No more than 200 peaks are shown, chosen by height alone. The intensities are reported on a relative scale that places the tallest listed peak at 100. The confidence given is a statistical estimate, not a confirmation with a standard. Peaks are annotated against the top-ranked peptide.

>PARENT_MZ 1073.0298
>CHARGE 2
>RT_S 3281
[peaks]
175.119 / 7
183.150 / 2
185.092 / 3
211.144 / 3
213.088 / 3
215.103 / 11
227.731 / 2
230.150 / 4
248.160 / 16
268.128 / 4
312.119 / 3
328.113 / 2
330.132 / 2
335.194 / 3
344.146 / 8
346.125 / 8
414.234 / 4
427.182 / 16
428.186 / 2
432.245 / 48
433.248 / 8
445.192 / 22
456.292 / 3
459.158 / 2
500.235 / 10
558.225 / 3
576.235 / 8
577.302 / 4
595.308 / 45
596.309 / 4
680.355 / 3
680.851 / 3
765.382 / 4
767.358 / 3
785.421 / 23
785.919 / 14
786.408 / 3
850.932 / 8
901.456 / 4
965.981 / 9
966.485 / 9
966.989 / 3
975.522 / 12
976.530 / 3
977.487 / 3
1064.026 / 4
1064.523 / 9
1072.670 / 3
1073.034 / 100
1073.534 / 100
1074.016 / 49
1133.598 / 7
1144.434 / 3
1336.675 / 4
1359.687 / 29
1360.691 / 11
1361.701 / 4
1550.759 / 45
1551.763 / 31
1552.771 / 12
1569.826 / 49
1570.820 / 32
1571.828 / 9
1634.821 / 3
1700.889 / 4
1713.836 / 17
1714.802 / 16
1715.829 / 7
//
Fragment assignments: y_2 +TK = 248.160, y_3 +S = 335.194, y_4 +P = 432.245, y_5 +Y = 595.308, y_7 +GD = 767.358, y_9 +PI = 977.487, y_10 +R = 1133.598, y_12 +PE = 1359.687, y_12²⁺ = 680.355, y_14 +PL = 1569.826, y_14²⁺ = 785.421, y_15 +M = 1700.889, y_15²⁺ = 850.932, y_16²⁺ +T = 901.456, y_17²⁺ +E = 965.981, b_2 +VD = 215.103, b_3 +E = 344.146, b_4 +T = 445.192, b_5 +M = 576.235, b_14 = 1550.759, b_15 +Y = 1713.836, y_2-H2O = 230.150, y_4-H2O = 414.234, y_5-H2O = 577.302, b_4-H2O = 427.182, b_5-H2O = 558.225, prec-H2O²⁺ = 1064.026, prec-NH3²⁺ = 1064.523, prec²⁺ = 1073.034, int PL-CO = 183.150, int PS = 185.092, int PL = 211.144, int DET-H2O = 328.113, int DET = 346.125, b_4-H2O isotope = 428.186, y_4 isotope = 433.248, y_5 isotope = 596.309, y_12²⁺ isotope = 680.851, y_14²⁺ isotope = 785.919, y_17²⁺ isotope = 966.485, y_17²⁺ 2nd isotope = 966.989, prec²⁺ isotope = 1073.534, y_12 isotope = 1360.691, y_12 2nd isotope = 1361.701, b_14 isotope = 1551.763, b_14 2nd isotope = 1552.771, y_14 isotope = 1570.820, y_14 2nd isotope = 1571.828
Proposed peptides:
  VDETMPLPERPIGDYPSTK, firm, 99%
Mods: none; Calculated monoisotopic mass: 2144.0460 Da; Error: -0.4 ppm; Matched intensity: 84%; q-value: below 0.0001; Protein: NAD dependent epimerase/dehydratase family protein (MXAN_5850, Q1D036); Protein positions: 128-146; Observed mass: 2144.045 Da; Residues whose order the peaks leave open: V1-D2, P6-L7, P8-E9, P11-I12, G13-D14, T18-K19

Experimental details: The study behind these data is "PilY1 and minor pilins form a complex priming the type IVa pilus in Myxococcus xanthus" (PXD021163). The sample material stems from Myxococcus xanthus DK 1622. Cells lysed in 2% SLS at 95 °C, reduced (TCEP), alkylated (iodoacetamide), acetone precipitated, trypsin digested, C18 desalted; nanoLC C18 120 min gradient on Q Exactive Plus, data-dependent MS/MS, label-free quantification (iBAQ). Experimental condition: strain: DK1622 derivative. Proteins were subjected to digestion with trypsin.